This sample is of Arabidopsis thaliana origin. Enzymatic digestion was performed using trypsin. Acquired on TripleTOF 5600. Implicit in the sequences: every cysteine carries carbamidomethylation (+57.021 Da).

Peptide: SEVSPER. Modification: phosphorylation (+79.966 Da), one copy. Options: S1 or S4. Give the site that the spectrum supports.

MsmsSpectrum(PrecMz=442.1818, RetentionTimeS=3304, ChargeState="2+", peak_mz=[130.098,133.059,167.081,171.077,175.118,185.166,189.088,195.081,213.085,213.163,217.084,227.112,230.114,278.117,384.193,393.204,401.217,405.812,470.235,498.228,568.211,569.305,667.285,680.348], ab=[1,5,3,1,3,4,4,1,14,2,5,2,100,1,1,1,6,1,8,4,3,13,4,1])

What is seen for b(2) at 217.084, y(4) at 568.211 and y(5) at 667.285 fits S4 and does not fit S1. The modification sits at S4, so the peptide is SEVS(+79.97)PER.

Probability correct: 0.99
Fragment ions: 175.118 -> y(1), 189.088 -> a(2), 217.084 -> b(2), 384.193 -> y(3)-17, 401.217 -> y(3), 470.235 -> y(4)-98, 568.211 -> y(4), 569.305 -> y(5)-98, 667.285 -> y(5)